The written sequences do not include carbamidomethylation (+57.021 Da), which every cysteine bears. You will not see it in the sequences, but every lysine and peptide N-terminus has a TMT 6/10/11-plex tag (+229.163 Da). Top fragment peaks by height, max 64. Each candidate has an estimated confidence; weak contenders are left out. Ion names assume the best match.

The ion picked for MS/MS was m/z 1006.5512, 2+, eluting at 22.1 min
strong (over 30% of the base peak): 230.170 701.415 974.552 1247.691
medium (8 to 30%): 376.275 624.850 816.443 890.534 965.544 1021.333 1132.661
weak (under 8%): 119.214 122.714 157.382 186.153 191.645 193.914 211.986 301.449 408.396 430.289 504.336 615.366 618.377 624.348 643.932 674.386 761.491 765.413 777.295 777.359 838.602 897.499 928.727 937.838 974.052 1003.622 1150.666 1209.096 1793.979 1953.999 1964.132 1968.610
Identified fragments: 376.275 (y1) | 504.336 (y2) | 618.377 (y3) | 765.413 (y4) | 761.491 (b3) | 890.534 (b4) | 1003.622 (b5) | 1132.661 (b6) | 1247.691 (b7) | 624.348 (b7^2+) | 701.415 (y4-CH4SO) | 816.443 (y5-CH4SO) | 974.552 (parent-CH4SO^2+) | 230.170 (tag ion)
Shortlist:
1. SSKELEDM[+15.9949]NQK (confidence 0.99)
Mods: oxidation on M8; Molecular formula: C76[13C]12H149N18[15N]3O29S; Error: +0.7 ppm; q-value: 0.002; Protein match: Troponin I, fast skeletal muscle (Tnni2, P13412); Residues: 89-99; Organism: Mus musculus; Precursor neutral mass: 2011.088 Da; Stretches of unproven order: S1-K3

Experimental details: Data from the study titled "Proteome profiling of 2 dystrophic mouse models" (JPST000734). Derived from Mus musculus. Protein digestion was performed with trypsin. These are HCD spectra acquired on Q Exactive.